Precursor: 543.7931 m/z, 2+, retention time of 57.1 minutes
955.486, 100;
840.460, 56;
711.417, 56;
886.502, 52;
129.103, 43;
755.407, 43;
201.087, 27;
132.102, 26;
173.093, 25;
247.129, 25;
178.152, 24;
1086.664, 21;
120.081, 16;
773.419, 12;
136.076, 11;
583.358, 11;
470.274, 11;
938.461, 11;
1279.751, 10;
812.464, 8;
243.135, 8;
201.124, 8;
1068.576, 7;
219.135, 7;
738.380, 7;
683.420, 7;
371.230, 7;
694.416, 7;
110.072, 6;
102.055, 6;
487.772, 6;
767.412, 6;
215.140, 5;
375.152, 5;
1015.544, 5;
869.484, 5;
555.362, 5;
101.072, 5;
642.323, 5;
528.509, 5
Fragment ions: 132.10 y1, 247.13 y2, 773.42 y6, 886.50 y7, 1015.54 y8, 201.09 b2, 470.27 b4, 583.36 b5, 711.42 b6, 840.46 b7, 955.49 b8, 755.41 y6-H2O, 938.46 b8-NH3, 173.09 a2, 555.36 a5, 683.42 a6, 812.46 a7, 215.14 internal EL-CO, 243.14 internal EL, 101.07 Q immonium, 102.06 E immonium
Interpretation: AELRLQEDL
Match probability: 99%
Chemical formula: C46H79N13O17
Theoretical neutral mass: 1085.5717 Da
Cleavages seen: 8 of 8
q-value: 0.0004
Organism: Homo sapiens
Observed mass: 1085.572 Da

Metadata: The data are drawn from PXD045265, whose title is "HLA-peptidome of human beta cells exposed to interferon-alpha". Species of origin: Homo sapiens. Immunopeptidomics of the human ECN90 beta-cell line, resting or exposed to interferon-alpha, to see how the cytokine changes the HLA class I peptide repertoire. Only interferon-alpha-treated runs are present in this subset, with biological replicates split into odd and even HPLC fractions. Sample conditions: strain: ECN90 beta-cell line; material: pancreatic beta cells; treatment: interferon-alpha; fraction: even HPLC fractions pool. No protease step here; the peptides were measured undigested. Mass spectrometer: Q Exactive HF.